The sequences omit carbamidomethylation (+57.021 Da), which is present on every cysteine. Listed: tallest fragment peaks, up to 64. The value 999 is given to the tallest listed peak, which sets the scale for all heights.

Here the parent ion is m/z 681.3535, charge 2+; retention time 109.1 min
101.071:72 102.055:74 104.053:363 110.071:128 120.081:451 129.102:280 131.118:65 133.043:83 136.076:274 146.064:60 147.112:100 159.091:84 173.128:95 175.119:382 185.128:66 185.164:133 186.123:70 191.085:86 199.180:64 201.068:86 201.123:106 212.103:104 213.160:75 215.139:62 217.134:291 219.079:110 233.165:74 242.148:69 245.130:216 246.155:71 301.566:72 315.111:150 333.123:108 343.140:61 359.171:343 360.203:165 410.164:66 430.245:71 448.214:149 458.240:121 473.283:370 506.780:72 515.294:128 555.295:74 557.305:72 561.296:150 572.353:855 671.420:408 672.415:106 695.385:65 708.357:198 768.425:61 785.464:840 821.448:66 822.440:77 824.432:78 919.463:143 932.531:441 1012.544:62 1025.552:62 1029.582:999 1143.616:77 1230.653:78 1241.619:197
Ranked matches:
* MSNPFNVVINAR, confident, 99%
Calculated mass: 1360.6922 Da; Error: +0.2 ppm; Protein: MAM domain-containing protein (DPMN_011739, A0A9D4N275); Position in protein: 410-421; Residues whose order the peaks leave open: none
Peak assignments:
101.071 72 ?
102.055 74 ?
104.053 363 Imm-M
110.071 128 ?
120.081 451 Imm-F
129.102 280 ?
131.118 65 ?
133.043 83 ?
136.076 274 ?
146.064 60 ?
147.112 100 ?
159.091 84 ?
173.128 95 ?
175.119 382 y1
185.128 66 ?
185.164 133 int VI-CO
186.123 70 ?
191.085 86 a2
199.180 64 ?
201.068 86 b2-H2O
201.123 106 ?
212.103 104 int NP
213.160 75 int VI
215.139 62 ?
217.134 291 int PF-CO
219.079 110 b2
233.165 74 ?
242.148 69 ?
245.130 216 int PF
246.155 71 y2
301.566 72 ?
315.111 150 b3-H2O
333.123 108 b3
343.140 61 ?
359.171 343 int NPF
360.203 165 y3
410.164 66 ?
430.245 71 ?
448.214 149 ?
458.240 121 int PFNV
473.283 370 y4
506.780 72 y9-NH3^2+
515.294 128 y9^2+
555.295 74 ?
557.305 72 int PFNVV
561.296 150 ?
572.353 855 y5
671.420 408 y6
672.415 106 ?
695.385 65 ?
708.357 198 ?
768.425 61 y7-NH3
785.464 840 y7
821.448 66 ?
822.440 77 ?
824.432 78 ?
919.463 143 ?
932.531 441 y8
1012.544 62 y9-NH3
1025.552 62 ?
1029.582 999 y9
1143.616 77 y10
1230.653 78 y11
1241.619 197 ?

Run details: The sample was prepared from Dreissena rostriformis bugensis. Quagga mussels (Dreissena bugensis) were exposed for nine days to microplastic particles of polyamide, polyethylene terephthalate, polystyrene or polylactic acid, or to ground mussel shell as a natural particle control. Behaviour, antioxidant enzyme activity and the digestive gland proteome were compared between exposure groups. Conditions of this sample: material: digestive gland. Peptides were generated by digestion with trypsin. For these measurements the instrument was Q Exactive HF-X.